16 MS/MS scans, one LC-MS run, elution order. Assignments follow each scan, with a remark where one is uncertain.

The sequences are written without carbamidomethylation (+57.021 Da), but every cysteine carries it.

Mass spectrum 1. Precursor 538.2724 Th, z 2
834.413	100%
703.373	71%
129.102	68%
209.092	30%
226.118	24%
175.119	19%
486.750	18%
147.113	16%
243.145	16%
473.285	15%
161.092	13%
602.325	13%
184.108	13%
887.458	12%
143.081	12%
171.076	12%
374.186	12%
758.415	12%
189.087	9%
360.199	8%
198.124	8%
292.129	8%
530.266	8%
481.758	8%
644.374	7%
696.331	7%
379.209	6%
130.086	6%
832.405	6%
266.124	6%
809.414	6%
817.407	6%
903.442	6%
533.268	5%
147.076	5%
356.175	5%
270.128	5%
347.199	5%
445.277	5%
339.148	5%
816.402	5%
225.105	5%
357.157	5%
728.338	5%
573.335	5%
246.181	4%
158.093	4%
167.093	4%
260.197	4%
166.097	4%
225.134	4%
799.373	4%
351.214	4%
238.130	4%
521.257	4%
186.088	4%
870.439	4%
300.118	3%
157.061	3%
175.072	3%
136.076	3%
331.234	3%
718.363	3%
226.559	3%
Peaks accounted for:
  147.11 y1 +K
  260.20 y2 +L
  331.23 y3 +A
  445.28 y4 +N
  573.34 y5 +Q
  644.37 y6 +A
  758.42 y7 +N
  887.46 y8 +E
  189.09 b2 +ST
  129.10 y1-18
  130.09 y1-17
  870.44 y8-17
  171.08 b2-18
  300.12 b3-18
  161.09 a2
Top candidate: STENAQNALK
Est. probability: 0.99
Cleavages seen: 8 of 9; Order not fixed by the main ion series: S1-T2

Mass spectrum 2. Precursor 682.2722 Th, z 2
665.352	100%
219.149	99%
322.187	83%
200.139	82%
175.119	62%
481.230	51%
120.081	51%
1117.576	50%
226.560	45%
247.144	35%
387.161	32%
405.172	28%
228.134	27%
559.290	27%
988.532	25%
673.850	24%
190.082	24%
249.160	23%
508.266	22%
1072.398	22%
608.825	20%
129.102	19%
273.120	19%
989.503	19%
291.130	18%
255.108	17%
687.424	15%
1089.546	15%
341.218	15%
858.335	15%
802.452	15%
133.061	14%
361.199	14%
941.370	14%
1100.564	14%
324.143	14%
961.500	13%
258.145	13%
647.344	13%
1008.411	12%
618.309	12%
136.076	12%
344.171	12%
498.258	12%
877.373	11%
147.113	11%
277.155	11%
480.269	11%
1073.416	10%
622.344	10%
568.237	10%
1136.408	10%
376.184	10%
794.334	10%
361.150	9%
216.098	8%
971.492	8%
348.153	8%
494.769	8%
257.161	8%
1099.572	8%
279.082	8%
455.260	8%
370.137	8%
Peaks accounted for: nothing assigned
Top candidate: no reliable match

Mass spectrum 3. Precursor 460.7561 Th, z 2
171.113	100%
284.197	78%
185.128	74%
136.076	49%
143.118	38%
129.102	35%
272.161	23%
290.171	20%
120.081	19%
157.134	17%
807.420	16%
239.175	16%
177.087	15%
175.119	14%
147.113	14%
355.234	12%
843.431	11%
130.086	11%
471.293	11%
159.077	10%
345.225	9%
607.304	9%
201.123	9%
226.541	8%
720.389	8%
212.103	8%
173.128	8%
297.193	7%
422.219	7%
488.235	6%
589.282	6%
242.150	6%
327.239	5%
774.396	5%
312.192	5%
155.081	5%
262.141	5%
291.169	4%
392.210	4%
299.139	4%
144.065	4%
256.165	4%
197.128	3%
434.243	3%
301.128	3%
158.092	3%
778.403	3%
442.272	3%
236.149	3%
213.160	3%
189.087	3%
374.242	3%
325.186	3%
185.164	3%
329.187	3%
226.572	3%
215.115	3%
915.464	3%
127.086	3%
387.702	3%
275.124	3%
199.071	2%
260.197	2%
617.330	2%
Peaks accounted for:
  147.11 y1 +K
  291.17 y3 +SG
  392.21 y4 +T
  607.30 y6 +SQ
  720.39 y7 +L
  807.42 y8 +S
  201.12 b2 +IS
  774.40 b8
  129.10 y1-18
  130.09 y1-17
  173.13 a2
Top candidate: ISLSQTSGK
Est. probability: 0.85
Cleavages seen: 6 of 8; Order not fixed by the main ion series: S4-Q5, S7-G8

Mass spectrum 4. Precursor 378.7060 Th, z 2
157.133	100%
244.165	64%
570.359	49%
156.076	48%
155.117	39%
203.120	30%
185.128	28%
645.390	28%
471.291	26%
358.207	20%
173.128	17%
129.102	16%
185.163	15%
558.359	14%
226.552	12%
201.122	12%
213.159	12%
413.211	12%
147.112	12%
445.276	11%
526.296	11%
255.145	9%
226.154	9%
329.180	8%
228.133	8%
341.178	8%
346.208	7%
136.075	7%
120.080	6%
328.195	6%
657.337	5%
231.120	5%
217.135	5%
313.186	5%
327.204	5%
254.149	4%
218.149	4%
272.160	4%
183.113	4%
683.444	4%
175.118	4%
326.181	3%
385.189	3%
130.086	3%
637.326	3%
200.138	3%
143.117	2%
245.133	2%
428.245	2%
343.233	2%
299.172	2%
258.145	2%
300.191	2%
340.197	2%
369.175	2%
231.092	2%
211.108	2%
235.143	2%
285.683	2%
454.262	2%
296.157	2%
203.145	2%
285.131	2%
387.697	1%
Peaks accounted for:
  156.08 y1 +H
  255.15 y2 +V
  326.18 y3 +A
  413.21 y4 +S
  526.30 y5 +I
  657.34 y6 +M
  203.12 a2
Top candidate: VMISAVH
Est. probability: 0.95
Cleavages seen: 6 of 6; Order not fixed by the main ion series: none

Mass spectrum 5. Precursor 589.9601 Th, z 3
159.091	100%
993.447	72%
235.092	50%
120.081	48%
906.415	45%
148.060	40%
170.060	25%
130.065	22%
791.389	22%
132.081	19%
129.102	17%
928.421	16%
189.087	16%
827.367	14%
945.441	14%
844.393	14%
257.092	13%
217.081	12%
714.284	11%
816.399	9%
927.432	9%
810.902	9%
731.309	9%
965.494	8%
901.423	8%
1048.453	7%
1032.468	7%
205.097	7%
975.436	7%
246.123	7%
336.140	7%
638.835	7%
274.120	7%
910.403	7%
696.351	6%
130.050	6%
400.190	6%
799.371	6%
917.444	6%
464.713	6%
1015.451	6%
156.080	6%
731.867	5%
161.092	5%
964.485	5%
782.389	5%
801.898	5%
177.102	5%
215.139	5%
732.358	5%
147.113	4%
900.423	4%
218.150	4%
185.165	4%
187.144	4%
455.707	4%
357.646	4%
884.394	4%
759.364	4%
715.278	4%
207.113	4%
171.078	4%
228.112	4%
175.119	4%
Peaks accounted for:
  147.11 y1 +K
  218.15 y2 +A
  638.84 y11^2
  696.35 y12^2 +D
  731.87 y13^2 +A
  782.39 y14^2 +T
  810.90 y15^2 +G
  205.10 b2 +FG
  129.10 y1-18
  801.90 y15-18^2
  177.10 a2
  120.08 immonium F
Top candidate: FGTADGRPDYNLDKAK
Est. probability: 0.90
Cleavages seen: 7 of 15; Order not fixed by the main ion series: G6-K14

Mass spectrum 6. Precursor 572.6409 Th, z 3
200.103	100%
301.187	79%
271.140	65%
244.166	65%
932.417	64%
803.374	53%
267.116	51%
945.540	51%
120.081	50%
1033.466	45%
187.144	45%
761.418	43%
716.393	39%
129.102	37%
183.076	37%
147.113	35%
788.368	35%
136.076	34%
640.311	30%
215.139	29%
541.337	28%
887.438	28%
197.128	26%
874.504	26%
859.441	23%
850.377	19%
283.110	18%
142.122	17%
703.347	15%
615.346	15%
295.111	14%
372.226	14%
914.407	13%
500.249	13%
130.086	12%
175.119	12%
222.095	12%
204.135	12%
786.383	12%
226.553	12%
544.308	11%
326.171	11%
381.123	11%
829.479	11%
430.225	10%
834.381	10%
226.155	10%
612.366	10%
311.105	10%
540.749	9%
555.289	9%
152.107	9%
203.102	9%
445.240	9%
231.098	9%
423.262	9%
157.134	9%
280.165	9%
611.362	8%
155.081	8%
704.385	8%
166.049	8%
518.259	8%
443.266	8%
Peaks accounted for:
  147.11 y1 +K
  244.17 y2 +P
  445.24 y4 +NS
  544.31 y5 +V
  615.35 y6 +A
  716.39 y7 +T
  829.48 y8 +L
  788.37 b7
  887.44 b8 +V
  129.10 y1-18
  130.09 y1-17
  226.16 y2-18
  859.44 a8
  271.14 GNV internal
  120.08 immonium F
Top candidate: FSERPGNVLTAVNSPK
Est. probability: 0.99
Cleavages seen: 8 of 15; Order not fixed by the main ion series: F1-N7, N13-S14

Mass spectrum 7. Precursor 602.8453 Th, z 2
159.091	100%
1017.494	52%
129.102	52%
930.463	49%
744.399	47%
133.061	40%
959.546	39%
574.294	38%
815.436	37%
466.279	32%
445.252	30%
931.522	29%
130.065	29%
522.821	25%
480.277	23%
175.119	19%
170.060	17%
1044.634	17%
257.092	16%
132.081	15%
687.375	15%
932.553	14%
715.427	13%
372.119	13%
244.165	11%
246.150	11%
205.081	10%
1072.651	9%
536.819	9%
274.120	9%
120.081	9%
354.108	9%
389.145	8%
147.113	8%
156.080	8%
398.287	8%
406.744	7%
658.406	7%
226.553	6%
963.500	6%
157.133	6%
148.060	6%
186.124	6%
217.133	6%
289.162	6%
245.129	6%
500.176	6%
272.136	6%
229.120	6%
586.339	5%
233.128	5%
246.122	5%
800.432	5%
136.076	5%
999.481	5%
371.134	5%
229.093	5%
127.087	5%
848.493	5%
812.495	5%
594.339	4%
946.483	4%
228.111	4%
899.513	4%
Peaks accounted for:
  133.06 y1 +N
  963.50 y8
  398.29 b3 +LKR
  658.41 b5 +PY
  715.43 b6 +G
  406.74 b7^2 +P
  959.55 b8 +F
  480.28 b8^2
  536.82 b9^2 +L
  229.12 y2-17
  946.48 y8-17
  594.34 p-17^2
  120.08 immonium F
  136.08 immonium Y
Top candidate: LKRPYGPFLN
Est. probability: 0.99
Cleavages seen: 7 of 9; Order not fixed by the main ion series: L1-K2, P4-Y5

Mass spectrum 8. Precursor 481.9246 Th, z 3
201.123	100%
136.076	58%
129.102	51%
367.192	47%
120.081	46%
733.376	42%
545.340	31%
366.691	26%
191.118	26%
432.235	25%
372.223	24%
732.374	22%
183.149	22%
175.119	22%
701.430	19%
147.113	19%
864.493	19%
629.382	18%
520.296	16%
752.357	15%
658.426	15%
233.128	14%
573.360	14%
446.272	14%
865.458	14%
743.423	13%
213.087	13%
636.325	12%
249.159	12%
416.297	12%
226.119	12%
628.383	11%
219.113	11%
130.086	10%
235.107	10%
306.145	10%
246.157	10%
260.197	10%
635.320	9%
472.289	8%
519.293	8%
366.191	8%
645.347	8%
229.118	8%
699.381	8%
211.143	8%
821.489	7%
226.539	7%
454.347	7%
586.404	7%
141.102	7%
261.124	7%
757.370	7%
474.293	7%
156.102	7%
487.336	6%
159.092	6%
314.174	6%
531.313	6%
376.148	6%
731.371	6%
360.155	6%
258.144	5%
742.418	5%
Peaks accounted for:
  175.12 y1 +R
  246.16 y2 +A
  432.24 y3 +W
  645.35 y5 +NV
  635.32 b11^2
  757.37 y6-17
  159.09 immonium W
Top candidate: LKEEGIENVWAR
Est. probability: 0.75

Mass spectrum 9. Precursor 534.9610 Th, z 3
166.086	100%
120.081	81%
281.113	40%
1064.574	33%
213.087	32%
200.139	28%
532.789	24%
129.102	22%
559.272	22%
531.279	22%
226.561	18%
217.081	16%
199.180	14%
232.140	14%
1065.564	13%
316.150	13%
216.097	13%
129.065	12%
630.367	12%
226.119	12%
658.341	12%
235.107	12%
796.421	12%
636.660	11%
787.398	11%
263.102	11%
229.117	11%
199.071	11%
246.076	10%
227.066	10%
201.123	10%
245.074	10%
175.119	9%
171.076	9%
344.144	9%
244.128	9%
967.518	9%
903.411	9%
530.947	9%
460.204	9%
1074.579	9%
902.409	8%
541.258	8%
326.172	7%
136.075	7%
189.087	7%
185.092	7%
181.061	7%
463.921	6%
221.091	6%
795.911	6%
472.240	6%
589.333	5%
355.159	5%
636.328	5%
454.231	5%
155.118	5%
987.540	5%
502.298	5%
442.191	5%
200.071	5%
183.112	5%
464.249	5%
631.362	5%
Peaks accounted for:
  987.54 y9
  1074.58 y10 +S
  129.10 y1-18
  200.14 a2
Top candidate: NISTLSGDVEALKQK
Est. probability: 0.60

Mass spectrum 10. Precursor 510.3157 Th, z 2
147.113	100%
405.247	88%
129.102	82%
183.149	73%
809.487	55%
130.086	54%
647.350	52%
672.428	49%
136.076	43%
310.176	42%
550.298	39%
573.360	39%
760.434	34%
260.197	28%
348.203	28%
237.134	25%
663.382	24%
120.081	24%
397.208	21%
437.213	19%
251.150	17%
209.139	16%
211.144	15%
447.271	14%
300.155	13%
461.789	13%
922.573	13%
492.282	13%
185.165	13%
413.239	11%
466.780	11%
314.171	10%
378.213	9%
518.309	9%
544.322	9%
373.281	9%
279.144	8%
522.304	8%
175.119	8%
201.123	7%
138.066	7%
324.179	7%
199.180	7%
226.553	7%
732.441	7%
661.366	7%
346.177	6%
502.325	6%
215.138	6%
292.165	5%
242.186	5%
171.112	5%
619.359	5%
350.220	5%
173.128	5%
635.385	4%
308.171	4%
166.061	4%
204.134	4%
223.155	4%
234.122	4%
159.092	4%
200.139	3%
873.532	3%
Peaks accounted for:
  147.11 y1 +K
  260.20 y2 +I
  373.28 y3 +I
  502.33 y4 +E
  573.36 y5 +A
  672.43 y6 +V
  809.49 y7 +H
  405.25 y7^2
  922.57 y8 +L
  461.79 y8^2
  211.14 b2 +PL
  348.20 b3 +H
  447.27 b4 +V
  518.31 b5 +A
  647.35 b6 +E
  324.18 b6^2
  760.43 b7 +I
  129.10 y1-18
  130.09 y1-17
  242.19 y2-18
  183.15 a2
  619.36 a6
  732.44 a7
  171.11 VA internal
  209.14 HV-28 internal
  223.16 LH-28 internal
  237.13 HV internal
  251.15 LH internal
  300.16 VAE internal
  308.17 HVA internal
  314.17 AEI internal
  350.22 LHV internal
  413.24 VAEI internal
  437.21 HVAE internal
Top candidate: PLHVAEIIK
Est. probability: 0.99
Cleavages seen: 8 of 8; Order not fixed by the main ion series: none

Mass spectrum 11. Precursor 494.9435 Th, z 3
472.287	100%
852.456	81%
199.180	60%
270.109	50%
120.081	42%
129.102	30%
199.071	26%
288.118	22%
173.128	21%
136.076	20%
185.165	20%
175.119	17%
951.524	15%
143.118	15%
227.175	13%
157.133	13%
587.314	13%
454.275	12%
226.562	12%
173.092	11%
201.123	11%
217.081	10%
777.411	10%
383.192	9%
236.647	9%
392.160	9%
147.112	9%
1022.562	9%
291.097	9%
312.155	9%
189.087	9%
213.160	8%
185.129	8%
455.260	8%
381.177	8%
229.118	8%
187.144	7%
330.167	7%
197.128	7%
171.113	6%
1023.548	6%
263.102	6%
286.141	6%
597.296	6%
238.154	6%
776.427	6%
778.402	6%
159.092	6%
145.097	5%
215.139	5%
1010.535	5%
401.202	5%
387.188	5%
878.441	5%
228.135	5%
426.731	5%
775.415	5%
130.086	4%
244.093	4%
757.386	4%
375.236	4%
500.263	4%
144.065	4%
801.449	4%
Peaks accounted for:
  175.12 y1 +R
  375.24 y3 +TV
  472.29 y4 +P
  236.65 y4^2
  587.31 y5 +D
  801.45 y7 +TL
  227.18 b2 +LL
  454.28 y4-18
  455.26 y4-17
  228.14 y4-17^2
  852.46 y8-18
  426.73 y8-18^2
  951.52 y9-18
  1022.56 y10-18
  1023.55 y10-17
  199.18 a2
  143.12 AV-28 internal
  145.10 TA-28 internal
  171.11 AV internal
  173.09 TA internal
  173.13 TV-28 internal
  187.14 TL-28 internal
  189.09 DT-28 internal
  197.13 TL-18 internal
  199.07 DT-18 internal
  201.12 TV internal
  215.14 TL internal
  217.08 DT internal
  229.12 LD internal
  270.11 DTA-18 internal
  288.12 DTA internal
  312.16 LDT-18 internal
  330.17 LDT internal
  387.19 DTAV internal
  401.20 LDTA internal
Top candidate: LLDTAVS(-18.01)TLDPTVR
Est. probability: 0.15
Could also be: LLDTAVST(-18.01)LDPTVR (0.10); LLDT(-18.01)AVSTLDPTVR (0.10); LLD(-18.01)TAVSTLDPTVR (0.05)
Positional isomers that this scan does not fully resolve.

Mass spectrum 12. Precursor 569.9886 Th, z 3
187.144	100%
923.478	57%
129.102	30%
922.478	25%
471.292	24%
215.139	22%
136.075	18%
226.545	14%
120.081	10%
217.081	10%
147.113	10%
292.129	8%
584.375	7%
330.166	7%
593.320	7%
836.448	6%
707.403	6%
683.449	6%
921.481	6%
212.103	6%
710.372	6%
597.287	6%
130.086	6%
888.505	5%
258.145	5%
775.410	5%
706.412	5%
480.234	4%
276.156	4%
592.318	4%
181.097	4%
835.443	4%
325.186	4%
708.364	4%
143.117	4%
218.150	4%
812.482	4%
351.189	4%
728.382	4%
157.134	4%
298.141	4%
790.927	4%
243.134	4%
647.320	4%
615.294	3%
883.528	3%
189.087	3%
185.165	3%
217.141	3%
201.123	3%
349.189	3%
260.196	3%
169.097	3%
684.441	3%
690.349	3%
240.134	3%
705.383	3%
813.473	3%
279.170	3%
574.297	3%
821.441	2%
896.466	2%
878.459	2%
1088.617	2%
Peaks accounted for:
  147.11 y1 +K
  260.20 y2 +L
  471.29 y4 +PN
  584.38 y5 +L
  683.45 y6 +V
  812.48 y7 +E
  883.53 y8 +A
  615.29 b5
  728.38 b6 +I
  896.47 b8 +PA
  129.10 y1-18
  130.09 y1-17
  597.29 b5-18
  710.37 b6-18
  878.46 b8-18
  217.08 a2
Top candidate: EDEKIIPAEVLPNLK
Est. probability: 0.99
Cleavages seen: 9 of 14; Order not fixed by the main ion series: E1-I5, P12-N13

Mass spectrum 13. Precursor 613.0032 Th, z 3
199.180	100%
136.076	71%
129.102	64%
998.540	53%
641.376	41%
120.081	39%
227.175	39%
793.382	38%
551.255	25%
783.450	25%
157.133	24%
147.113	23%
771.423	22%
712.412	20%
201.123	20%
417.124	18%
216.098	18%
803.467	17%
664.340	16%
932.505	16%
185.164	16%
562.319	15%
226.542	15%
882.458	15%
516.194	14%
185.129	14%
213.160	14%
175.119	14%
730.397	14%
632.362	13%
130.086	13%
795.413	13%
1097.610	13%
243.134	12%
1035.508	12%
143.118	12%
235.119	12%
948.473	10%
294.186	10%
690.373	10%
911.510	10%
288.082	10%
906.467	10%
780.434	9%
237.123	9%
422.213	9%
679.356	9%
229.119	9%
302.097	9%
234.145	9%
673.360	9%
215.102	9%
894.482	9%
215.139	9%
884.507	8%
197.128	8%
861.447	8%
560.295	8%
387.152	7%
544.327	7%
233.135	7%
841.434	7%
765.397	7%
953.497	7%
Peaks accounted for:
  147.11 y1 +K
  632.36 y6
  882.46 y8 +SY
  953.50 y9 +A
  771.42 b7
  884.51 b8 +L
  129.10 y1-18
  130.09 y1-17
  201.12 y2-17
  136.08 immonium Y
Top candidate: IKVDSLDLASYDVSIAK
Est. probability: 0.90
Cleavages seen: 5 of 16; Order not fixed by the main ion series: I1-D7, S10-Y11, D12-A16

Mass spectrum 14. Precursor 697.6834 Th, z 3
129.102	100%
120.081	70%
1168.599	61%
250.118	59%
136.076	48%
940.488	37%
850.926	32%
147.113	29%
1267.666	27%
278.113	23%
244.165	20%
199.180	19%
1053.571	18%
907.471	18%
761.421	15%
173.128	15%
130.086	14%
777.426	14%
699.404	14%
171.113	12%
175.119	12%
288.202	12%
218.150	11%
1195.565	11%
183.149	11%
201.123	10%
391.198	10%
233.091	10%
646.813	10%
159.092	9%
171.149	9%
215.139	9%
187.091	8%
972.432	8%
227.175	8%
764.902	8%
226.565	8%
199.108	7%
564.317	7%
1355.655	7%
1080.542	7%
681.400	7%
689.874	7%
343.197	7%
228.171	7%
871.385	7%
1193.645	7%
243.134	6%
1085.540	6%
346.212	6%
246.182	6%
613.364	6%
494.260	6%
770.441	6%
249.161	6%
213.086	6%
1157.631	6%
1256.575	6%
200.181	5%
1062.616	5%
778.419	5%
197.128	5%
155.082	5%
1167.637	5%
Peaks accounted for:
  147.11 y1 +K
  218.15 y2 +A
  346.21 y3 +Q
  764.90 y13^2
  850.93 y15^2 +GD
  907.47 y16^2 +I
  278.11 b2 +NY
  391.20 b3 +I
  129.10 y1-18
  130.09 y1-17
  201.12 y2-17
  250.12 a2
  136.08 immonium Y
Top candidate: NYIGDVDDNELRELVQAK
Est. probability: 0.90
Cleavages seen: 6 of 17; Order not fixed by the main ion series: N1-Y2, G4-D5, V6-V15

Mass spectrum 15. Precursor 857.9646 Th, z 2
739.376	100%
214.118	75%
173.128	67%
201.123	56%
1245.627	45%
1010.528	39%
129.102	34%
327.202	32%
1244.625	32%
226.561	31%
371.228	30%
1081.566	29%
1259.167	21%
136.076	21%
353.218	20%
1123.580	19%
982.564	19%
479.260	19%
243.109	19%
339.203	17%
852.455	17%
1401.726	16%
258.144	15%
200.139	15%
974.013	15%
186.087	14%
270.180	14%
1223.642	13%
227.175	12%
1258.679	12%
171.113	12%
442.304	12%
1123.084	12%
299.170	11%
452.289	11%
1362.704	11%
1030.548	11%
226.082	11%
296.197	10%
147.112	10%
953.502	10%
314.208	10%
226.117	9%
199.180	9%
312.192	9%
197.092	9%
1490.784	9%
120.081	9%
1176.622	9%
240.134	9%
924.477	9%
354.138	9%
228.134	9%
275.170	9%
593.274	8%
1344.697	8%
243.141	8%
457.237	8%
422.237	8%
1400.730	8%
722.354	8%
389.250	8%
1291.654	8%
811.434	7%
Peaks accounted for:
  147.11 y1 +K
  275.17 y2 +Q
  422.24 y3 +F
  479.26 y4 +G
  739.38 y6 +PY
  852.46 y7 +L
  953.50 y8 +T
  1010.53 y9 +G
  1081.57 y10 +A
  1244.63 y11 +Y
  1400.73 y13 +GV
  201.12 b2 +SI
  314.21 b3 +L
  371.23 b4 +G
  129.10 y1-18
  258.14 y2-17
  722.35 y6-17
  296.20 b3-18
  353.22 b4-18
  452.29 b5-18
  173.13 a2
  171.11 LG internal
  199.18 IL-28 internal
  227.18 IL internal
  270.18 LGV internal
  312.19 TLP internal
  593.27 PYGFQ internal
  120.08 immonium F
  136.08 immonium Y
  1245.63 y11 iso1
  1401.73 y13 iso1
Top candidate: SILGVYAGTLPYGFQK as its M+1 isotope
Est. probability: 0.99
Cleavages seen: 13 of 15; Order not fixed by the main ion series: S1-I2, P11-Y12

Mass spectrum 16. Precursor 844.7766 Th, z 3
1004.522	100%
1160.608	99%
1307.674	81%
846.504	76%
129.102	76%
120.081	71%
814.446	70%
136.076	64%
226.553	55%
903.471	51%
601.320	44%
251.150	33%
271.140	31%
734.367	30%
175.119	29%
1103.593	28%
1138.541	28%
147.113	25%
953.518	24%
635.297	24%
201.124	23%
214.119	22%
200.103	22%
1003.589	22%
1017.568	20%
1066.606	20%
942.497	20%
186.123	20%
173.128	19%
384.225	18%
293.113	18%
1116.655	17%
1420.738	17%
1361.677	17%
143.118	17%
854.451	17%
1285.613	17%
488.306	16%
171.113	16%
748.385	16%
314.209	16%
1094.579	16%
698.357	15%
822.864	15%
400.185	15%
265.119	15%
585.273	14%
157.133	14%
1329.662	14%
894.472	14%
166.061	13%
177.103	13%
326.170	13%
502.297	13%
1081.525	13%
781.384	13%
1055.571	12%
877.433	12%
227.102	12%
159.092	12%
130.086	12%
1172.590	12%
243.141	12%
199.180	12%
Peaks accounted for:
  147.11 y1 +K
  601.32 y5
  748.39 y6 +F
  877.43 y7 +Q(+0.98)
  1081.53 y9 +GF
  1138.54 y10 +G
  1285.61 y11 +F
  251.15 b2 +IH
  1003.59 b9
  502.30 b9^2
  129.10 y1-18
  130.09 y1-17
  120.08 immonium F
Top candidate: IHSLKPDLVIMFGGFQ(+0.98)FPEVEK
Est. probability: 0.90
Cleavages seen: 9 of 21; Order not fixed by the main ion series: I1-H2, S3-V9, I10-M11, G14-F15, P18-E21

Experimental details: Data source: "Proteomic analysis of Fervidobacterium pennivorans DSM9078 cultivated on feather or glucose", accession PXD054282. Sample from Fervidobacterium pennivorans DSM 9078. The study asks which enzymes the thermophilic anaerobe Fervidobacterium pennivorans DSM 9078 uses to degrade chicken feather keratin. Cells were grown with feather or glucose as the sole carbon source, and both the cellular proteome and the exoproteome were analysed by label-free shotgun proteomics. Protein digestion was performed with trypsin. What were the spectra measured on? Orbitrap Exploris 480.